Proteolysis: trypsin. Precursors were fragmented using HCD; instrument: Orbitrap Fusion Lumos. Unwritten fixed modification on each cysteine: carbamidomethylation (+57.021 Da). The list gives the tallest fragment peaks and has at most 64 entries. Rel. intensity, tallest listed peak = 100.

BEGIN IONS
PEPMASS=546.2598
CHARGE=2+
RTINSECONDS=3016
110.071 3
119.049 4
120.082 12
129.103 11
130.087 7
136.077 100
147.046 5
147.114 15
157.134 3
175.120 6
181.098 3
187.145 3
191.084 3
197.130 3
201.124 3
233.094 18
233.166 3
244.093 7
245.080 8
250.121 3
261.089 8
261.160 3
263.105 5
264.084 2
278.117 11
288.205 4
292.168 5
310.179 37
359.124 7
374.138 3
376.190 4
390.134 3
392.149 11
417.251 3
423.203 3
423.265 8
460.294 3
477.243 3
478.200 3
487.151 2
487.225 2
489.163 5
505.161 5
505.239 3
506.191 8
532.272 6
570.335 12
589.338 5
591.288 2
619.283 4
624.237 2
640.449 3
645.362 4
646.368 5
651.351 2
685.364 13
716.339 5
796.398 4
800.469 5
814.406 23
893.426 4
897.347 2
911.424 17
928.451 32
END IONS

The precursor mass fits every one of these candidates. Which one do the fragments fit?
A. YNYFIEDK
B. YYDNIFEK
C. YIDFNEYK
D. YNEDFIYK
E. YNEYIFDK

The answer is YNEDFIYK, option D. Compare the matched b and y ions: 4 for A, 2 for B, 3 for C, 8 for D and 5 for E.

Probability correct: 99%
Fragment assignments:
- 136.077: imm Y
- 310.179: y2
- 928.451: y7
- 814.406: y6
- 911.424: y7-NH3
- 147.114: y1
- 685.364: y5
- 570.335: y4
- 120.082: imm F
- 129.103: y1-H2O
- 392.149: internal-EDF
- 278.117: b2
- 423.265: y3
- 261.089: b2-NH3
- 506.191: internal-NEDF
- 245.080: internal-ED
- 244.093: internal-NE
- 359.124: internal-NED
- 130.087: y1-NH3
- 505.161: b4-NH3
- 292.168: y2-H2O
- 263.105: internal-DF
- 796.398: y6-H2O
- 376.190: internal-DFI
- 505.239: internal-EDFI
- 233.166: internal-FI-CO
- 261.160: internal-FI
- 374.138: internal-EDF-H2O
- 390.134: b3-NH3
- 250.121: a2